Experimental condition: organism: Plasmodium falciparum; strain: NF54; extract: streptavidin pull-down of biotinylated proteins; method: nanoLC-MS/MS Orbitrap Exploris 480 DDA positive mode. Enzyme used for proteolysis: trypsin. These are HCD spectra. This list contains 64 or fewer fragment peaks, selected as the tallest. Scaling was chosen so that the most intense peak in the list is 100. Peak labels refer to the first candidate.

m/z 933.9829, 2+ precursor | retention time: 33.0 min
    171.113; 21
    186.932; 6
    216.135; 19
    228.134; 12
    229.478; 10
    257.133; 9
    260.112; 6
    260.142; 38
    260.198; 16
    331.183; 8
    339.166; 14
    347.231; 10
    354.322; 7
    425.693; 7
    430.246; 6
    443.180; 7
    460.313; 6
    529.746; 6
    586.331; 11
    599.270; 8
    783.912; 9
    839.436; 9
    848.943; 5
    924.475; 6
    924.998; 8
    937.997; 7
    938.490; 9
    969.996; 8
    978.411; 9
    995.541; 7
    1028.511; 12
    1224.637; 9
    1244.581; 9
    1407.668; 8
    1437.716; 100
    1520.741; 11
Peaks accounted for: 260.198 [y2 +KL], 347.231 [y3 +S], 460.313 [y4 +L], 839.436 [y7 +SEY], 995.541 [y9 +GV], 1437.716 [y13], 848.943 [y15++ +MK], 171.113 [b2 +VA], 430.246 [b4 +MK], 1028.511 [b10], 1244.581 [b12 +SE], 1407.668 [b13 +Y], 1520.741 [b14 +L], 216.135 [internal SK], 260.142 [internal MK], 331.183 [internal AMK], 443.180 [internal PSEE], 599.270 [internal PSEEGV]
Suggested sequence: VAMKPSEEGVSEYLSKL, 0.99
Modified residues: none; Molecular formula: C82H135N19O28S; Theoretical neutral mass: 1865.9445 Da; Intensity explained: 66%; Cleavages seen: 8 of 16